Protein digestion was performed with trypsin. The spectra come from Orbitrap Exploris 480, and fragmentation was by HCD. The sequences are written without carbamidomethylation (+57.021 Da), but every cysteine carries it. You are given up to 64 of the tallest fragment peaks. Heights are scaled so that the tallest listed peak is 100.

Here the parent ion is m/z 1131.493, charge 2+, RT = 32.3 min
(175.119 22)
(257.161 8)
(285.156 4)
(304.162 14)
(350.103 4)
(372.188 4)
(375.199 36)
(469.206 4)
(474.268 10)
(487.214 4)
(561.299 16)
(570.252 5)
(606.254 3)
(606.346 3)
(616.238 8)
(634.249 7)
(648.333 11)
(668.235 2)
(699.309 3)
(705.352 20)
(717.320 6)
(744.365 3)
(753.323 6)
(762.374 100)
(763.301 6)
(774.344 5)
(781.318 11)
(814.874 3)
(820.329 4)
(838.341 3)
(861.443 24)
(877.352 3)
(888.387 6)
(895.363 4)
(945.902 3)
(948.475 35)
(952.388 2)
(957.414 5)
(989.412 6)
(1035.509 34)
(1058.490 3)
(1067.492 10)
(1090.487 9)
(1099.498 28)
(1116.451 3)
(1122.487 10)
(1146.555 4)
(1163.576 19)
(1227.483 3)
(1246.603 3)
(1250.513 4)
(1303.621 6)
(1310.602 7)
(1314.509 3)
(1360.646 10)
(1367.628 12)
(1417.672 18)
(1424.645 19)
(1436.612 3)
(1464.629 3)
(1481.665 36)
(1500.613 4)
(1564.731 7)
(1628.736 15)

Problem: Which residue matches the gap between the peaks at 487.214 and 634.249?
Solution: Spacing 147.035 -> methionine (M) with oxidation, residue mass 147.035.

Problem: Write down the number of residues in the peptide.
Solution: Peptide length = 24 residues.

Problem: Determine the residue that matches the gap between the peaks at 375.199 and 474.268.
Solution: The spacing of 99.069 matches valine (V), whose residue mass is 99.068.

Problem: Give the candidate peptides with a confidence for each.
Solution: GGGLSDM(ox)FGGGM(ox)QSSVGGSSVAER
Estimated probability: 99%

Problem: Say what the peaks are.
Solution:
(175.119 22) [y1]
(257.161 8) [a4]
(285.156 4) [b4]
(304.162 14) [y2]
(350.103 4) [internal SDM(ox)]
(372.188 4) [b5]
(375.199 36) [y3]
(469.206 4) [b6-H2O]
(474.268 10) [y4]
(487.214 4) [b6]
(561.299 16) [y5]
(570.252 5) [b7-CH4SO]
(606.254 3) [a7]
(606.346 3) [?]
(616.238 8) [b7-H2O]
(634.249 7) [b7]
(648.333 11) [y6]
(668.235 2) [?]
(699.309 3) [?]
(705.352 20) [y7]
(717.320 6) [b8-CH4SO]
(744.365 3) [y8-H2O]
(753.323 6) [a8]
(762.374 100) [y8]
(763.301 6) [?]
(774.344 5) [b9-CH4SO]
(781.318 11) [b8]
(814.874 3) [y17++]
(820.329 4) [b9-H2O]
(838.341 3) [b9]
(861.443 24) [y9]
(877.352 3) [b10-H2O]
(888.387 6) [y18++]
(895.363 4) [b10]
(945.902 3) [y19++]
(948.475 35) [y10]
(952.388 2) [b11]
(957.414 5) [y20-CH4SO++]
(989.412 6) [y20++]
(1035.509 34) [y11]
(1058.490 3) [?]
(1067.492 10) [?]
(1090.487 9) [?]
(1099.498 28) [precursor-CH4SO++]
(1116.451 3) [?]
(1122.487 10) [precursor-H2O++]
(1146.555 4) [?]
(1163.576 19) [y12]
(1227.483 3) [b13]
(1246.603 3) [y13-CH4SO]
(1250.513 4) [b14-CH4SO]
(1303.621 6) [y14-CH4SO]
(1310.602 7) [y13]
(1314.509 3) [b14]
(1360.646 10) [y15-CH4SO]
(1367.628 12) [y14]
(1417.672 18) [y16-CH4SO]
(1424.645 19) [y15]
(1436.612 3) [b16-CH4SO]
(1464.629 3) [y16-NH3]
(1481.665 36) [y16]
(1500.613 4) [b16]
(1564.731 7) [y17-CH4SO]
(1628.736 15) [y17]

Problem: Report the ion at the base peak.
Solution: Assignment for m/z 762.374: y8, i.e. the last 8 residues (GGSSVAER), charge 1+.

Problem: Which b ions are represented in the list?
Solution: b4, b5, b6, b7, b8, b9, b10, b11, b13, b14 and b16.

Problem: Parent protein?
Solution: Protein-export membrane protein SecG (secG, A0A2A2UJN4, Streptomyces albidoflavus), residues 27 to 50.

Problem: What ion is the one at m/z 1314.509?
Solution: It is b14 at m/z 1314.509: the first 14 residues (GGGLSDMFGGGMQS), charge 1+.